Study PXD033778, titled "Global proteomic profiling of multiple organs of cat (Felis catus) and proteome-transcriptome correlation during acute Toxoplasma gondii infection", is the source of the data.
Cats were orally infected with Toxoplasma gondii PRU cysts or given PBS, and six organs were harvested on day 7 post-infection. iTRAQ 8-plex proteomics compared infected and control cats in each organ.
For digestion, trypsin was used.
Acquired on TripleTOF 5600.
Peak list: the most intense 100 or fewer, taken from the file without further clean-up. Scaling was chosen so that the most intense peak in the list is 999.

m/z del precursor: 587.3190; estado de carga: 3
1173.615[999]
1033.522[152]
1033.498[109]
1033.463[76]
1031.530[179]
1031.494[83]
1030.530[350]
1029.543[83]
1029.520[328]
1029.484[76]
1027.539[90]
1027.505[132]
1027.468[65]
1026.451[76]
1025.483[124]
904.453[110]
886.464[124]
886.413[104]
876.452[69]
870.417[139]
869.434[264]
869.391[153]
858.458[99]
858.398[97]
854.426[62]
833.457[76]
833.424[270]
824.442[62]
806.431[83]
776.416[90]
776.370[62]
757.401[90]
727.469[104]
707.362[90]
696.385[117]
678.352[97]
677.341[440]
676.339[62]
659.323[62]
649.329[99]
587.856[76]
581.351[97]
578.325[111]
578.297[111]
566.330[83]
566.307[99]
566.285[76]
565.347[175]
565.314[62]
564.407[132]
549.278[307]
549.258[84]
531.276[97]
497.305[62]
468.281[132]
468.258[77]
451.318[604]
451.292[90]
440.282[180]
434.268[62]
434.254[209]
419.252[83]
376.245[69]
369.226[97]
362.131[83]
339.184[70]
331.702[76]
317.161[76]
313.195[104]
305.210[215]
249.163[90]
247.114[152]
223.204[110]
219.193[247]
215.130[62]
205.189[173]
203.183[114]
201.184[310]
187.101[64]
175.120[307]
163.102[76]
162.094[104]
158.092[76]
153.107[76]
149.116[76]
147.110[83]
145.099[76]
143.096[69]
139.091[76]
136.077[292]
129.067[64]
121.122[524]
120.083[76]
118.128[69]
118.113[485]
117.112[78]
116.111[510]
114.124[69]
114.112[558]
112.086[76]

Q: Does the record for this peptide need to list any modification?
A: Yes, it bears an iTRAQ 8-plex tag on the N-terminus and an iTRAQ 8-plex tag on K10.

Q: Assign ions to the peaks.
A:
451.318  y(1) +K[iTRAQ8plex]
564.407  y(2) +L
727.469  y(3) +Y
434.254  b(1) +[iTRAQ8plex]-E
549.278  b(2) +D
677.341  b(3) +Q
776.416  b(4) +V
833.424  b(5) +G
904.453  b(6) +A
1033.522  b(7) +E
531.276  b(2)-18
659.323  b(3)-18
886.464  b(6)-18
136.077  immonium Y
114.112  tag reporter
116.111  tag reporter
117.112  tag reporter
118.113  tag reporter
121.122  tag reporter

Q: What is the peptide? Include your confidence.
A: [iTRAQ8plex]-EDQVGAEYLK[iTRAQ8plex]
Confidence: 90%

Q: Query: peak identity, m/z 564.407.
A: The peak at m/z 564.407 is y(2): the last 2 residues (LK), charge 1+.